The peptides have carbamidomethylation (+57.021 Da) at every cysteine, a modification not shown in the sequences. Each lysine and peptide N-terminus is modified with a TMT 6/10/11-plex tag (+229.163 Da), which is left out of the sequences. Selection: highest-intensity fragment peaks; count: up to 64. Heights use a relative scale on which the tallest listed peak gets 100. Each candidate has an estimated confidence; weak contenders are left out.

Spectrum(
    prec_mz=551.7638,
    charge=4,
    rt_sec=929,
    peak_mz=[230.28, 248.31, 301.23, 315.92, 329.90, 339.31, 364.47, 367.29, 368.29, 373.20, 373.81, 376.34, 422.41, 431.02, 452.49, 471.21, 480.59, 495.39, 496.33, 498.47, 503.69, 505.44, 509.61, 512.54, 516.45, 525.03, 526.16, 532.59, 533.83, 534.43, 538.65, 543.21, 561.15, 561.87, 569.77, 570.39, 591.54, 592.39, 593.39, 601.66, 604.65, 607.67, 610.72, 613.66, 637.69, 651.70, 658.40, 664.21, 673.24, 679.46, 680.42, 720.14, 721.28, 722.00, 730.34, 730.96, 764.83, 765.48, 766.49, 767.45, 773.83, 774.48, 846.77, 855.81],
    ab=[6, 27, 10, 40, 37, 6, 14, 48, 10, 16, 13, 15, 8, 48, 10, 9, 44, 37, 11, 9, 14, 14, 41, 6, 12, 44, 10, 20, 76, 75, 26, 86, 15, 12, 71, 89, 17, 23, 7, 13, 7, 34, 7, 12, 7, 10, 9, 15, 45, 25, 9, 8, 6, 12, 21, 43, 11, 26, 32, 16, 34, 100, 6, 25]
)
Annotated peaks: b2²⁺ at 248.31; b3²⁺ at 329.90; a1 at 339.31; b1 at 367.29; b1 iso1 at 368.29; y1 at 376.34; b5²⁺ at 431.02; y6²⁺ at 452.49; b9³⁺ at 480.59; b2 at 495.39; b2 iso1 at 496.33; y2 at 505.44; b10³⁺ at 509.61; b6²⁺ at 512.54; y7²⁺ at 533.83; b7²⁺ at 569.77; y8²⁺ at 591.54; y3 at 592.39; y3 iso1 at 593.39; y13³⁺ at 613.66; b3 at 658.40; y9²⁺ at 673.24; y4 at 679.46; y4 iso1 at 680.42; b9²⁺ at 720.14; y10²⁺ at 730.34; y5 at 766.49; y5 iso1 at 767.45; y11²⁺ at 773.83
Candidates:
* HQYSDYDYHSSSEK: 99%
Mass error: +1.7 ppm; Matched intensity: 47%; Backbone bonds with an ion: 13 of 13; Species: Homo sapiens; Precursor neutral mass: 2203.026 Da; Stretches of unproven order: none

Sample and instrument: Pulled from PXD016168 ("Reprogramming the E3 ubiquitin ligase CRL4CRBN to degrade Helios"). In terms of species, the sample is from Homo sapiens. Sample conditions: run type: fraction series; strain: Jurkat; material: cells; health: T-cell acute lymphoblastic leukemia cell line; time: 4 hours; tmt channels: vehicle (DMSO) x3, ALV1 1 µM, ALV2 1 µM; fraction: 10. The proteins were cleaved with trypsin. Recorded with CID fragmentation (instrument: Orbitrap Fusion Lumos). The fragment scans are low resolution (about ±0.5 m/z).